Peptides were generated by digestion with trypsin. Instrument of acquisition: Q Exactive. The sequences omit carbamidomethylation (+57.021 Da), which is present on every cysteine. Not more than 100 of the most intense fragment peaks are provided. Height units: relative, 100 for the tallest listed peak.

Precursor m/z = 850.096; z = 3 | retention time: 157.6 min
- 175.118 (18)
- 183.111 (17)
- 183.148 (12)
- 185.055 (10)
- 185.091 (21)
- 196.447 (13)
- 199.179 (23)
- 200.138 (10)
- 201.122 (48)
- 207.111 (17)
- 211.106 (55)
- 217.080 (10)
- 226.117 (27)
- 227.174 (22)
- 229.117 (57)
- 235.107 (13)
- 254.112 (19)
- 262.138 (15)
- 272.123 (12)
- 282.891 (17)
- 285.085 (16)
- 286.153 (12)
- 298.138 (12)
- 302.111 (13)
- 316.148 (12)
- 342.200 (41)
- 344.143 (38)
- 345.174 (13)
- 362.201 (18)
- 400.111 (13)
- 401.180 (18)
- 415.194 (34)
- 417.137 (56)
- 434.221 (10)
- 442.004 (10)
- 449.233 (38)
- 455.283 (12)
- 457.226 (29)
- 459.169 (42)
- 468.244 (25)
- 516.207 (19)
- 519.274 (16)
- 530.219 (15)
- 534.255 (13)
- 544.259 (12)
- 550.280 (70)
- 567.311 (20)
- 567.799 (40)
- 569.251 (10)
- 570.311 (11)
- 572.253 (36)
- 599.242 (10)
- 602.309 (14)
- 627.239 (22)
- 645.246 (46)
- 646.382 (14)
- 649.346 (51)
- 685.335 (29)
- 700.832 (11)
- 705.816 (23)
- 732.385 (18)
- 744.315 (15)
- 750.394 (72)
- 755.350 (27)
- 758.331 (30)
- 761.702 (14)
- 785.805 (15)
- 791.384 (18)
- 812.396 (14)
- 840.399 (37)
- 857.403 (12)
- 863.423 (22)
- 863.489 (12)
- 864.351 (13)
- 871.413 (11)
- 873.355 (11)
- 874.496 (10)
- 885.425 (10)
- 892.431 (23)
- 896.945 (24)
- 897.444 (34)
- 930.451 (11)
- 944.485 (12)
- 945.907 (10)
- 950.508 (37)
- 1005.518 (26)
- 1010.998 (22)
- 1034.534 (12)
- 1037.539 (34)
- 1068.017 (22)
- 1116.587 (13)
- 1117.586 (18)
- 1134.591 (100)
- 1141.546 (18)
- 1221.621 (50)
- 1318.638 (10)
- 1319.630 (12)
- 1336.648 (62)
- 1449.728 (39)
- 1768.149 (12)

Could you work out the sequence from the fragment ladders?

Precursor m/z 850.096 at 3+ works out to 2547.266 Da neutral mass.

y ions: C-terminus first, starting mass water plus a proton (19.018):
y ion 362.201: +343.183 = an unresolved gap
y ion 449.233: +87.032 = S
y ion 550.280: +101.047 = T
y ion 649.346: +99.066 = V
y ion 750.394: +101.048 = T
y ion 950.508: +200.114 = a gap that could be L/I + S, or T + V
y ion 1037.539: +87.031 = S
y ion 1134.591: +97.052 = P
y ion 1221.621: +87.030 = S
y ion 1336.648: +115.027 = D
y ion 1449.728: +113.080 = L/I
The gap from the last y ion to the whole peptide (MH+) is 1098.55, which corresponds to an unresolved gap

Start at 1.007 (a proton) and follow the b series from the N-terminus:
b2 229.117: +228.110 = a gap that could be D + L/I, or E + V, or M + P
b3 415.194: +186.077 = W
b4 530.219: +115.025 = D
b5 645.246: +115.027 = D
b6 758.331: +113.085 = L/I
b7 873.355: +115.024 = D

Given the precursor mass, the b ion at 873.355 and the y ion at 1449.728 break bonds that are 226.20 apart: an unresolved gap

Together the steps give (228.110 Da)WDDLD(226.20 Da)LDSPS(200.114 Da)TVTS(343.183 Da), with each open stretch written as its mass. Any L could be I.

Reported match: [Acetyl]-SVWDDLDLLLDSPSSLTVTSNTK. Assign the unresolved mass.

[Acetyl]-SV weighs 228.111, for the gap of 228.110.
LL weighs 226.168, for the gap of 226.20.
SL weighs 200.116, for the gap of 200.114.
NTK weighs 343.186, for the gap of 343.183.
Total: 2547.259 Da calculated, 2547.266 Da from the precursor.

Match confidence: secure, 99%
Annotated peaks:
y3	362.201
y4	449.233
y5	550.280
y6	649.346
y7	750.394
y9	950.508
y10	1037.539
y10^2	519.274
y11	1134.591
y11^2	567.799
y12	1221.621
y13	1336.648
y14	1449.728
b2	229.117
b3	415.194
b4	530.219
b5	645.246
b6	758.331
b7	873.355
y3-17	345.174
y7-18	732.385
y11-18	1116.587
y12-18^2	602.309
y13-18	1318.638
y13-17	1319.630
b2-18	211.106
b5-18	627.239
a2	201.122
internal-SP	185.091
internal-LL-28	199.179
internal-LL	227.174
internal-SPS-18	254.112
internal-SPS	272.123
internal-VW	286.153
internal-LDS-18	298.138
internal-WD	302.111
internal-LDS	316.148
internal-LDL	342.200
internal-DDL	344.143
internal-VWD	401.180
internal-WDD	417.137
internal-LDLL	455.283
internal-DLDL	457.226
internal-DDLD	459.169
internal-VWDD	516.207
y11-18 13C	1117.586
Likely also present: IERELEDICHDVLGLLDNFLITNATAAESK (4+), giving y4 434.221, y8 791.384, b7 885.425, y9 892.431, y10 1005.518